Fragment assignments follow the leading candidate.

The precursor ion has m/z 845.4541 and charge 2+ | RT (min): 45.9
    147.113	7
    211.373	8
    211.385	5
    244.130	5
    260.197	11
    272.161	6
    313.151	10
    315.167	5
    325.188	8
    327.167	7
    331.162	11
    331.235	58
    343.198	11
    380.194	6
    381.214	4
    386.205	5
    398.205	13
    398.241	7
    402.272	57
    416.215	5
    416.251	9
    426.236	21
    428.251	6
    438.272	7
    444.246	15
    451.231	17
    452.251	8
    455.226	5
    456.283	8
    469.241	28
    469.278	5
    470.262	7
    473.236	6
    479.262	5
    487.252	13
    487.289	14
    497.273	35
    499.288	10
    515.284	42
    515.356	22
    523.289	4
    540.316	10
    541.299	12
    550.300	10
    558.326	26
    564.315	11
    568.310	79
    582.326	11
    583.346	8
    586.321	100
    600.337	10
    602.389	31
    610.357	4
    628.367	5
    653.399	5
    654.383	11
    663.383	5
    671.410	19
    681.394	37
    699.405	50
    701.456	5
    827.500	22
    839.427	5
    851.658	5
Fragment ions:
147.113  y1
381.214  y3
Rank 1: FKAEHDQLLLNYAK (confidence 0.45); else none of these (confidence 0.55)

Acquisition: Source organism: Cricetulus griseus. Recorded for this sample: strain: CHO-K1GS (non-antibody producing); material: cell pellet; medium: CD FortiCHO with 4 mM L-glutamine; treatment: cycloheximide before harvest; dose: 100 µg/ml for 5 min; time: 96 h (exponential phase). Enzymatic digestion was performed using trypsin. Peptides were fragmented with HCD and the spectra were recorded on Orbitrap Eclipse.